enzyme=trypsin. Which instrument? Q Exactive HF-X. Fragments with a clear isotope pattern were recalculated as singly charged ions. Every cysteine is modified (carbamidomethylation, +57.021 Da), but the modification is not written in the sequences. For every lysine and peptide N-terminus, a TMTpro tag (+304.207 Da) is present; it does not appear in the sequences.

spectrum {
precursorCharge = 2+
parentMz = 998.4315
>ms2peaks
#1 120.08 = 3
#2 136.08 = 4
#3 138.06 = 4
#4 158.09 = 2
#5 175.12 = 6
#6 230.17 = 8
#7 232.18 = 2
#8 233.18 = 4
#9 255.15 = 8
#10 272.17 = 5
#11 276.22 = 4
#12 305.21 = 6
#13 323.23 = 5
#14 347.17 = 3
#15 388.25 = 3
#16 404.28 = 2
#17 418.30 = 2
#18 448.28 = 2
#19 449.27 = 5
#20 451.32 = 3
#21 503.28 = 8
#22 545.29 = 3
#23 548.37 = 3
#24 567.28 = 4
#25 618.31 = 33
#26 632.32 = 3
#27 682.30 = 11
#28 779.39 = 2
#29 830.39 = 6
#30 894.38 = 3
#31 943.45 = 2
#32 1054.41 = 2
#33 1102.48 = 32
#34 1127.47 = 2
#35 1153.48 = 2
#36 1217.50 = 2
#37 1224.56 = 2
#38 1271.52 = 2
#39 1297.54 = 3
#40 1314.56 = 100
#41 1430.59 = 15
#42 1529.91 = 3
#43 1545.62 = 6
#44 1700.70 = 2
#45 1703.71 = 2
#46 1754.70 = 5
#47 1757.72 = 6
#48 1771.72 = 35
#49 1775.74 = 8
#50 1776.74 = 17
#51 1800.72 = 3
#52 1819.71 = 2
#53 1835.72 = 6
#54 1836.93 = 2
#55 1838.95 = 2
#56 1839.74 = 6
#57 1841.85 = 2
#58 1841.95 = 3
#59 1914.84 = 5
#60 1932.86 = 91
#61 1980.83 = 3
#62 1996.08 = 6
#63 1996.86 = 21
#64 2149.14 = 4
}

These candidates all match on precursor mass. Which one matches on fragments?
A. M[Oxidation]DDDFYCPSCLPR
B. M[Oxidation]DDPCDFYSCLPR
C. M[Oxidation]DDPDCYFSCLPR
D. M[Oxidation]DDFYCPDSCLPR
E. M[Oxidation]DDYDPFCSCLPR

Option: C; peptide: M[Oxidation]DDPDCYFSCLPR.

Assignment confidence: confident, 99%
Marked peaks: 120.08 -> immonium F, 136.08 -> immonium Y, 158.09 -> y1-NH3, 175.12 -> y1, 255.15 -> y2-NH3, 272.17 -> y2, 305.21 -> whole tag, 503.28 -> b2-CH4SO, 545.29 -> y4, 567.28 -> b2, 618.31 -> b3-CH4SO, 632.32 -> y5, 682.30 -> b3, 779.39 -> y6, 830.39 -> b5-CH4SO, 894.38 -> b5, 1054.41 -> b6, 1102.48 -> y8, 1153.48 -> b7-CH4SO, 1297.54 -> y10-NH3, 1314.56 -> y10